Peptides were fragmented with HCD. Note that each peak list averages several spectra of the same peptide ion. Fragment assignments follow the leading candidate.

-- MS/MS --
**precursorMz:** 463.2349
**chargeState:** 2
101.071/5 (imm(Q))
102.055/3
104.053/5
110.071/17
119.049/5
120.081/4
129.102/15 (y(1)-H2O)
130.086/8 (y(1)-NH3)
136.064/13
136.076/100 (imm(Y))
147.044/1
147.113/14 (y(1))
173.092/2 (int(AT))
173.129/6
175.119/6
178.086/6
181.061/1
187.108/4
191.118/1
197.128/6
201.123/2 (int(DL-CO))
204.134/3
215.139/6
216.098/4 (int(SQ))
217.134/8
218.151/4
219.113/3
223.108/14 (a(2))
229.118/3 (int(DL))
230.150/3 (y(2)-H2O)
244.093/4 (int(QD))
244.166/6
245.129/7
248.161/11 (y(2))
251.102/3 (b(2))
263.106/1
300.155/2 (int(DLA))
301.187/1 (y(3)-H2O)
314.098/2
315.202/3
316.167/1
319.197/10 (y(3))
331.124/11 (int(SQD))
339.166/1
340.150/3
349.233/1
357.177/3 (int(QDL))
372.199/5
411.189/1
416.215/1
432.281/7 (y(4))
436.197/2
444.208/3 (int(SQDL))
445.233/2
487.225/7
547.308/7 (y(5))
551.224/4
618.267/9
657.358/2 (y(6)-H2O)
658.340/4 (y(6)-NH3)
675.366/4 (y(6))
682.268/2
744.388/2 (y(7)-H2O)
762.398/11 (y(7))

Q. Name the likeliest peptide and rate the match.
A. YSQDLATK, probability 99%